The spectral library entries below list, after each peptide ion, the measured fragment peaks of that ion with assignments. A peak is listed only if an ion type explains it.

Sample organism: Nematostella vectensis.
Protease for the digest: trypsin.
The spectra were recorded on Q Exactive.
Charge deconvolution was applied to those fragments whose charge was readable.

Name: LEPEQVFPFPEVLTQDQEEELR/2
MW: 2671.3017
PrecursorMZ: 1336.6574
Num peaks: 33
199.108 18 int. EP-CO
227.102 77 int. EP
228.134 17 int. QV
243.133 15 b2
258.108 10 int. EQ
288.203 23 y2
326.170 11 int. PEV
355.161 300 int. PEQ
417.244 13 y3
454.229 173 int. PEQV
546.291 15 y4
597.286 43 b5
601.298 130 int. PEQVF
675.335 11 y5
678.355 11 b6-H2O
679.331 29 b6-NH3
696.357 145 b6
803.387 80 y6
815.432 25 a7
826.402 21 b7-NH3
843.424 92 b7
918.414 36 y7
1046.470 25 y8
1087.545 39 b9
1147.516 70 y9
1260.605 80 y10
1359.673 41 y11
1585.770 396 y13
1608.840 22 b14-H2O
1732.856 19 y14
1812.879 23 y15-NH3
1829.890 999 y15
1976.954 140 y16
Match confidence: secure

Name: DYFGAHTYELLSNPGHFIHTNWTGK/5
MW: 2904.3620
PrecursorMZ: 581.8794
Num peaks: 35
201.123 17 int. LS
202.082 24 int. SN
204.134 39 y2
251.103 866 a2
261.087 17 b2-H2O
266.125 18 int. GAH
279.097 125 b2
292.140 31 int. PGH
305.182 48 y3
413.197 28 y7-H2O^2+
422.208 15 y7^2+
439.211 33 int. PGHF
491.262 26 y4
552.293 37 y9^2+
605.301 50 y5
706.351 75 y6
827.398 11 y22^3+
843.408 72 y7
901.417 39 b23^3+
956.494 75 y8
1084.442 14 b9
1103.558 97 y9
1222.601 14 y10-H2O
1240.618 153 y10
1297.639 125 y11
1376.682 174 y12-H2O
1394.695 999 y12
1490.720 31 y13-H2O
1508.734 140 y13
1578.752 66 y14-NH3
1595.770 389 y14
1691.834 23 y15-NH3
1708.858 15 y15
1821.938 23 y16
2463.190 34 y22-NH3
Match confidence: secure

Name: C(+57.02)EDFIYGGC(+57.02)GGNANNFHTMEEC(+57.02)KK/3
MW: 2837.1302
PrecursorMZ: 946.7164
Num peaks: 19
262.085 193 a2
263.102 37 int. DF
275.208 41 y2
290.081 229 b2
376.186 33 int. DFI
405.107 999 b3
435.239 69 y3
524.182 325 a4
552.176 412 b4
564.283 63 y4
665.257 47 b5
824.369 54 y6
925.426 134 y7
1062.471 235 y8
1087.452 254 y19^2+
1736.734 94 y15
1993.801 128 y18-NH3
2010.820 656 y18
2156.858 309 y19-NH3
Match confidence: secure

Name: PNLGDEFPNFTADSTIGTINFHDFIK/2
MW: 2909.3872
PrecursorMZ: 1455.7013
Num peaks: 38
212.103 87 b2
325.188 34 b3
382.209 11 b4
407.266 31 y3
480.210 31 b5-NH3
497.236 141 b5
522.292 41 y4
608.267 14 b6-H2O
609.254 14 b6-NH3
626.280 54 b6
659.350 46 y5
745.346 67 a7
755.336 15 b7-H2O
756.317 95 b7-NH3
773.347 148 b7
806.417 33 y6
920.457 84 y7
1033.545 17 y8
1069.517 26 y19^2+
1114.484 10 b10-NH3
1134.594 37 y9
1191.613 191 y10
1232.548 11 b11
1252.573 16 b23^2+
1304.686 39 y11
1405.758 16 y12
1418.616 44 b13
1492.776 158 y13
1607.805 83 y14
1678.827 34 y15
1779.885 67 y16
1926.947 50 y17
2120.044 16 y19-H2O
2121.029 51 y19-NH3
2138.067 175 y19
2285.091 16 y20
2286.114 28 y20 iso1
2910.391 999 precursor
Match confidence: secure